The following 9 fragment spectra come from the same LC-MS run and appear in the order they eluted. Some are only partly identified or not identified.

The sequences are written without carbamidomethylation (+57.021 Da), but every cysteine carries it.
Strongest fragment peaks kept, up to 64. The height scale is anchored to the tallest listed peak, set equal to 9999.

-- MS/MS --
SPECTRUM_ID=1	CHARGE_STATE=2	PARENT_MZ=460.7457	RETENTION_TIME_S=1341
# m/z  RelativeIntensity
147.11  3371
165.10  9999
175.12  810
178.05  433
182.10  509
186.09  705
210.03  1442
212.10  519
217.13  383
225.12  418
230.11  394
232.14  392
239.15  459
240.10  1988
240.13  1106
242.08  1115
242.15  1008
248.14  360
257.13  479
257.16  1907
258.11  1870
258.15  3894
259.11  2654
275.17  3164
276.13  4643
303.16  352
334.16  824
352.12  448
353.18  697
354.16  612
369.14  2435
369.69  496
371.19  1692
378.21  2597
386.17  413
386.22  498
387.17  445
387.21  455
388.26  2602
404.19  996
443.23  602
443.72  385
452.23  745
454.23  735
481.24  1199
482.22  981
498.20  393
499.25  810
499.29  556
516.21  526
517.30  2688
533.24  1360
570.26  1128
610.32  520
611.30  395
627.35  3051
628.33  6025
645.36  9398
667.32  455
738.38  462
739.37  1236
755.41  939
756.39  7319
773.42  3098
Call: FQQEIQK
Reliability: confident, 99%
Other possibilities: none
Modifications: none; Intensity explained: 69%
Assignments: y(5) = 645.36 | y(6)-NH3 = 756.39 | y(5)-NH3 = 628.33 | b(2) = 276.13 | y(2)-NH3 = 258.15 | y(1) = 147.11 | y(2) = 275.17 | y(6) = 773.42 | y(5)-H2O = 627.35 | y(4) = 517.30 | b(2)-NH3 = 259.11 | y(3) = 388.26 | y(6)-H2O(2+) = 378.21 | int QE-H2O = 240.10 | y(2)-H2O = 257.16 | int QE = 258.11 | int QEI = 371.19 | b(4) = 533.24 | int IQ = 242.15 | b(3) = 404.19 | y(6)-H2O = 755.41 | int QQEI = 499.25 | precursor-NH3(2+) = 452.23 | int QEI-H2O = 353.18 | y(4)-H2O = 499.29 | b(4)-NH3 = 516.21 | int QQ = 257.13 | y(6)(2+) = 387.21 | b(3)-NH3 = 387.17 | int QQE = 386.17 | int QE-CO = 230.11 | a(2) = 248.14

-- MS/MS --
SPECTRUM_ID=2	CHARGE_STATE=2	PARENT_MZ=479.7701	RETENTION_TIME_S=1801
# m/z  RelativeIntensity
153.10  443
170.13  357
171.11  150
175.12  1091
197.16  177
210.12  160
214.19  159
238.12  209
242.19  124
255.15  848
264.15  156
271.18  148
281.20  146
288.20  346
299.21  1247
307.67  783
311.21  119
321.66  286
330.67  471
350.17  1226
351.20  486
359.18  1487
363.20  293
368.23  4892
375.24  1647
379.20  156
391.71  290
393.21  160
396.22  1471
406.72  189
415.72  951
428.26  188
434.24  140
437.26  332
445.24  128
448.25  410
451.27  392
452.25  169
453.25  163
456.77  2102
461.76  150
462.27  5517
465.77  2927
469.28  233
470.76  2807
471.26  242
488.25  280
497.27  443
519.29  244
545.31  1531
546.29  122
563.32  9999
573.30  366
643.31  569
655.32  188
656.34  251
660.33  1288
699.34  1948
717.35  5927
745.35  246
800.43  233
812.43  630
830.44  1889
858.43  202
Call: KLGD(-h2o)TSSLR
Reliability: fairly confident, 90%
Other possibilities: none
Modifications: dehydration on D4; Intensity explained: 79%
Assignments: y(5) = 563.32 | y(7) = 717.35 | y(4) = 462.27 | a(4) = 368.23 | precursor-H2O(2+) = 470.76 | y(7)-H2O = 699.34 | y(8) = 830.44 | y(3) = 375.24 | y(5)-H2O = 545.31 | y(7)(2+) = 359.18 | b(4) = 396.22 | y(6) = 660.33 | b(3) = 299.21 | y(7)-H2O(2+) = 350.17 | y(1) = 175.12 | y(8)(2+) = 415.72 | y(8)-H2O = 812.43 | y(6)-NH3 = 643.31 | y(6)(2+) = 330.67 | b(5) = 497.27 | y(2) = 288.20 | y(6)-H2O(2+) = 321.66 | precursor-NH3(2+) = 471.26 | a(5) = 469.28 | y(8)-H2O(2+) = 406.72 | a(2) = 214.19 | b(4)-NH3 = 379.20 | int LG = 171.11 | y(2)-NH3 = 271.18 | b(3)-H2O = 281.20 | y(4)-NH3 = 445.24 | b(2) = 242.19 | y(5)-NH3 = 546.29

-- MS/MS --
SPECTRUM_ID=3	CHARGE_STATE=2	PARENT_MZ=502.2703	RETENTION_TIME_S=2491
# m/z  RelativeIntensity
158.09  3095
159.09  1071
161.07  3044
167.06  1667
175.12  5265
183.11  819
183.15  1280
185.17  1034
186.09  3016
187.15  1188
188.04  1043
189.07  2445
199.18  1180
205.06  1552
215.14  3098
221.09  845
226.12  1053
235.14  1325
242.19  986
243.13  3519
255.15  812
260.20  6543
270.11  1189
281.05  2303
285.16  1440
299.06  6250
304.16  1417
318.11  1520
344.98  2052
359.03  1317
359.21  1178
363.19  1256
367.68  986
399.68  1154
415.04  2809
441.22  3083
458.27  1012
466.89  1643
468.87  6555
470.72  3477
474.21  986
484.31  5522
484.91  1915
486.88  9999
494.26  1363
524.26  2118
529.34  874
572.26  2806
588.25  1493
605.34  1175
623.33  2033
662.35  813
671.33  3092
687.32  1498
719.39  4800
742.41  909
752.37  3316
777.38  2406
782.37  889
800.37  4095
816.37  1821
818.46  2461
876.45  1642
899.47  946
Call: NAVNFVSPR
Reliability: confident, 99%
Other possibilities: none
Modifications: none; Intensity explained: 17%
Assignments: y(1) = 175.12 | y(6) = 719.39 | a(2) = 158.09 | b(2) = 186.09 | y(7) = 818.46 | b(3) = 285.16 | y(3) = 359.21 | y(5) = 605.34 | y(4) = 458.27 | y(2)-NH3 = 255.15

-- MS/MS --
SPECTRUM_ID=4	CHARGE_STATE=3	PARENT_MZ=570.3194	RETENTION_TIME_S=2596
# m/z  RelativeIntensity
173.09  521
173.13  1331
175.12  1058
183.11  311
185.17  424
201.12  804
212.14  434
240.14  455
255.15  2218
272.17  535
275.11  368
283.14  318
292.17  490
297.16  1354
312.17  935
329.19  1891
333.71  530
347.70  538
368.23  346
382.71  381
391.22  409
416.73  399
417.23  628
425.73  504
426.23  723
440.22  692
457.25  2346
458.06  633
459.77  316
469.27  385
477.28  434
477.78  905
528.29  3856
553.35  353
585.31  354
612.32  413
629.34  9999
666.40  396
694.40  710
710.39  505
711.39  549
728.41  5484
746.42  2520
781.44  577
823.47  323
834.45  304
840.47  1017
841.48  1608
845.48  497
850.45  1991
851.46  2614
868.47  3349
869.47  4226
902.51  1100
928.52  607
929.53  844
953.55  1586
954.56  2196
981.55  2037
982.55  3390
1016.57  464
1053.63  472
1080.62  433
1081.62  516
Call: AE(-h2o)LRNKSSIVTAQGPR
Reliability: tentative, 40%
Other possibilities: none of these (tentative, 60%)
Assignments: y(6) = 629.34 | y(7) = 728.41 | y(5) = 528.29 | b(8) = 868.47 | y(4) = 457.25 | y(2)-NH3 = 255.15 | b(9) = 981.55 | b(8)-H2O = 850.45 | y(3) = 329.19 | a(9) = 953.55 | int SI-CO = 173.13 | y(1) = 175.12 | a(8) = 840.47 | y(3)-NH3 = 312.17 | int SI = 201.12 | b(6) = 694.40 | y(4)-NH3 = 440.22 | y(9) = 928.52 | b(7) = 781.44 | b(6)(2+) = 347.70 | y(2) = 272.17 | int TA = 173.09 | b(10) iso1 = 1081.62 | y(7)-H2O = 710.39 | b(8)-H2O(2+) = 425.73 | b(10) = 1080.62 | y(6)-NH3 = 612.32 | b(7)(2+) = 391.22 | a(6) = 666.40 | int QGP = 283.14 | int SI-H2O = 183.11

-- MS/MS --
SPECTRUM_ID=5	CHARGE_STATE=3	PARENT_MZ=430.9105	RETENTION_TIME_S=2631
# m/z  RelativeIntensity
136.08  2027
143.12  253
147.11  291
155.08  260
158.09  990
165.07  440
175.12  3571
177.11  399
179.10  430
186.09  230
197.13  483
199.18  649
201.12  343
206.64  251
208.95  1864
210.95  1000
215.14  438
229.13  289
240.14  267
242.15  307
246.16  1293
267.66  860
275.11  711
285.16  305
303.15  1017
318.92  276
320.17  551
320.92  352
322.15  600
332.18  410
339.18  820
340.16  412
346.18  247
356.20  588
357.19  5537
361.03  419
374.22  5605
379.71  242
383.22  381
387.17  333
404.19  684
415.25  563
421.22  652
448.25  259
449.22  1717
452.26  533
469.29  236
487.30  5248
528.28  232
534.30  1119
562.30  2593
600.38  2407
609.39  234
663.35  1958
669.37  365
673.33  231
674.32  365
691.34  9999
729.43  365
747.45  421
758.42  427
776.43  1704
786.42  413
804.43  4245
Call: YRELELIQAR
Reliability: leaning, 75%
Other possibilities: none of these (doubtful, 25%)
Assignments: b(5) = 691.34 | y(3) = 374.22 | y(3)-NH3 = 357.19 | y(4) = 487.30 | b(6) = 804.43 | y(1) = 175.12 | b(4) = 562.30 | y(5) = 600.38 | imm Y = 136.08 | a(5) = 663.35 | b(3) = 449.22 | a(6) = 776.43 | y(2) = 246.16 | a(4) = 534.30 | b(2)-NH3 = 303.15 | y(1)-NH3 = 158.09 | a(3) = 421.22 | y(3)-H2O = 356.20 | b(2) = 320.17 | y(3)-NH3(2+) = 179.10 | b(6)-H2O = 786.42 | y(6) = 729.43 | int IQ = 242.15 | y(2)-NH3 = 229.13 | b(5)(2+) = 346.18 | y(4)-H2O = 469.29 | int RELE = 528.28 | b(5)-H2O = 673.33

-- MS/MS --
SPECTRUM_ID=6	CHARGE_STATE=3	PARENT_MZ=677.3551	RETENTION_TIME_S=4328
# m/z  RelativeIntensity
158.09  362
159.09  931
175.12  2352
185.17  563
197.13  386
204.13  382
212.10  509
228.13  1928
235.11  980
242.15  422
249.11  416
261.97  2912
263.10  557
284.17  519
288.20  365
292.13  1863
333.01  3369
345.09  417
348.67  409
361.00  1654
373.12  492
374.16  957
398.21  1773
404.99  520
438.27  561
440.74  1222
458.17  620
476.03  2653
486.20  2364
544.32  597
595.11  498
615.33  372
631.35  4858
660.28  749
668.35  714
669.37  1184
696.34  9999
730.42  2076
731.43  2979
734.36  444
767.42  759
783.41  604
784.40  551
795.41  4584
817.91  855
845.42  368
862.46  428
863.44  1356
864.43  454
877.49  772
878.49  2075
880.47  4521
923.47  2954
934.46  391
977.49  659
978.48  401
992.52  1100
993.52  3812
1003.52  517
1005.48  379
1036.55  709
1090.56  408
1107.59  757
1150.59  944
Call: M(ox)QD(-h2o)IPIVQLNPNGTLNHK
Reliability: fairly confident, 85%
Other possibilities: none of these (doubtful, 15%)
Modifications: oxidation on M1 and dehydration on D3; Intensity explained: 43%
Assignments: b(6) = 696.34 | b(7) = 795.41 | y(8) = 880.47 | b(8) = 923.47 | b(4) = 486.20 | int VQ = 228.13 | y(8)-NH3 = 863.44 | y(8)(2+) = 440.74 | y(6) = 669.37 | b(10) = 1150.59 | a(7) = 767.42 | y(10) = 1107.59 | b(9) = 1036.55 | y(9)-NH3 = 977.49 | y(7) = 783.41 | int PIVQ = 438.27 | y(2) = 284.17 | b(2)-CH4SO = 212.10 | b(3) = 373.12 | y(8)-H2O = 862.46 | int QL = 242.15 | y(10)-NH3 = 1090.56

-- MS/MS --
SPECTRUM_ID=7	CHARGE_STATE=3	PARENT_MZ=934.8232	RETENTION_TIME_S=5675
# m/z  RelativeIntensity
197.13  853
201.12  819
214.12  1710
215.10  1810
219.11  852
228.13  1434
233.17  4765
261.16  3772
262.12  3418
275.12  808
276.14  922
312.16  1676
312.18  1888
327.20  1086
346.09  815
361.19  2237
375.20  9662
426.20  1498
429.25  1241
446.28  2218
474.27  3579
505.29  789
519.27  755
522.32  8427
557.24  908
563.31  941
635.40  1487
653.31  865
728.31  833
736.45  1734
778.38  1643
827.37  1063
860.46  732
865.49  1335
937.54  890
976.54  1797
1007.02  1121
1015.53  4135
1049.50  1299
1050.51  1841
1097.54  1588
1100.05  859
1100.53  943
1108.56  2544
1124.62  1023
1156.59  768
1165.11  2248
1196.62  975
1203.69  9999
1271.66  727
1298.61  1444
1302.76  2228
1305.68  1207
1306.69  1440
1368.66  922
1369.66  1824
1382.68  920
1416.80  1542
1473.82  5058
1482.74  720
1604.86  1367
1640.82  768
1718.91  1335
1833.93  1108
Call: IFNVLGEPVDNMGNVKVE(-h2o)ETLPIHR
Reliability: fairly confident, 85%
Other possibilities: none of these (doubtful, 15%)
Modifications: dehydration on E18; Intensity explained: 76%
Assignments: y(10) = 1203.69 | b(3) = 375.20 | y(4) = 522.32 | y(13) = 1473.82 | a(2) = 233.17 | y(18)(2+) = 1015.53 | b(2) = 261.16 | b(4) = 474.27 | int FN = 262.12 | y(20)(2+) = 1108.56 | y(21)(2+) = 1165.11 | int FNV = 361.19 | y(11) = 1302.76 | a(4) = 446.28 | y(2) = 312.18 | b(13)-NH3 = 1369.66 | int VD = 215.10 | y(6) = 736.45 | int NV = 214.12 | int PVD = 312.16 | y(12) = 1416.80 | int PVDN = 426.20 | y(5) = 635.40 | y(14) = 1604.86 | y(7) = 865.49 | y(15) = 1718.91 | b(24)-H2O(2+) = 1305.68 | y(18)-NH3(2+) = 1007.02 | y(16) = 1833.93 | int NVL = 327.20 | b(13)-H2O = 1368.66 | int PVDNM = 557.24 | y(20)-NH3(2+) = 1100.05 | int PV = 197.13 | y(4)-NH3 = 505.29 | y(21)-NH3(2+) = 1156.59 | y(23)(2+) = 1271.66

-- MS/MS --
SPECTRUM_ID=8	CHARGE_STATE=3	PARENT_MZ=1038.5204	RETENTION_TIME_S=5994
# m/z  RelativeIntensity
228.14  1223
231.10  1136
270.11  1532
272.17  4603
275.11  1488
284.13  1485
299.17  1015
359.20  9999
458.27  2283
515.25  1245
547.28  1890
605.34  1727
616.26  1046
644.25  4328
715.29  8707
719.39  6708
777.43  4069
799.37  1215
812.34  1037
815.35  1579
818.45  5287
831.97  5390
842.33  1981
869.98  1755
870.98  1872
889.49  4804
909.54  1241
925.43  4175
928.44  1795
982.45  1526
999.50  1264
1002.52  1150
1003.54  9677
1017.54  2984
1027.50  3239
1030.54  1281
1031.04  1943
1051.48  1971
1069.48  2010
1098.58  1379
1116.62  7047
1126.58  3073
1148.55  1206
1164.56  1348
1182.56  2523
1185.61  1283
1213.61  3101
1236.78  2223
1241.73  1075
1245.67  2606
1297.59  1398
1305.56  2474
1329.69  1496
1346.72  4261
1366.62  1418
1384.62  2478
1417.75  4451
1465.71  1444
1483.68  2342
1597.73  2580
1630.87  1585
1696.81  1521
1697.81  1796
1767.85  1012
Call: AAAAAAAVGGEGRAGGGSQEGAPE(-h2o)EAAATVPARPR
Reliability: doubtful, 15%
Other possibilities: AAAAAAAVGGEGRAGGGSQEGAPEE(-h2o)AAATVPARPR (doubtful, 15%); AAAAAAAVGGEGRAGGGSQEGAPEEAAAT(-h2o)VPARPR (doubtful, 5%); none of these (leaning, 65%)
Assignments, assuming the first: y(2) = 272.17 | y(14) = 1417.75 | y(13) = 1346.72 | b(21) iso1 = 1697.81 | b(21) = 1696.81 | y(13)-NH3 = 1329.69 | b(15)-NH3 = 1164.56 | b(22) = 1767.85

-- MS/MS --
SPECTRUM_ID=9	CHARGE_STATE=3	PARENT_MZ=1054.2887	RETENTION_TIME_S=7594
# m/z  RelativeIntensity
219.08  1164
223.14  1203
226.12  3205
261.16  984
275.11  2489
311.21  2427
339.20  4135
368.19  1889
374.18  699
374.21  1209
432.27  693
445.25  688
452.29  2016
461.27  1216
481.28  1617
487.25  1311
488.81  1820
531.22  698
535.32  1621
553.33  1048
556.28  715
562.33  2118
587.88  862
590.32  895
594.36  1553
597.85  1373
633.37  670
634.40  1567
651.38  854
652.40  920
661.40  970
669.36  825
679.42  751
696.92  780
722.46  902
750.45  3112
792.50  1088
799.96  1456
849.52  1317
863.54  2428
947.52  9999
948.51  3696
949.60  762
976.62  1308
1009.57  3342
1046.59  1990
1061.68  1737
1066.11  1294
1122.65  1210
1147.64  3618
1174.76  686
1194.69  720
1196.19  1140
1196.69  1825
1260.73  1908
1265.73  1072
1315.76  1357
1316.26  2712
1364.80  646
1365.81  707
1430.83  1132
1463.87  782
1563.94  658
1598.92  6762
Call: (fo)-VVPNKLLGVLLM(ox)AAVPAGLITVPFIESINK
Reliability: leaning, 65%
Other possibilities: none of these (doubtful, 35%)
Assignments: y(8) = 947.52 | y(15) = 1598.92 | int AAVP = 339.20 | y(10) = 1147.64 | int PAG = 226.12 | int PAGLI = 452.29 | y(9) = 1046.59 | y(11) = 1260.73 | b(10) = 1061.68 | y(15)(2+) = 799.96 | b(8) = 849.52 | int PFIE = 487.25 | y(4) = 461.27 | int LLM(ox) = 374.21 | y(13) = 1430.83 | b(7) = 792.50 | int PAGLIT = 553.33 | y(2) = 261.16 | b(12)(2+) = 661.40 | b(12)-H2O(2+) = 652.40 | y(5) = 590.32 | b(11)(2+) = 587.88 | b(14) = 1463.87 | b(13)(2+) = 696.92 | b(6) = 679.42 | int LLM(ox)A = 445.25 | b(11) = 1174.76

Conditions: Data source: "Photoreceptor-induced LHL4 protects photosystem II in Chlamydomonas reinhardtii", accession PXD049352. The sample under study is from Chlamydomonas reinhardtii. Cleavage enzyme: trypsin. Run on Orbitrap Exploris 480.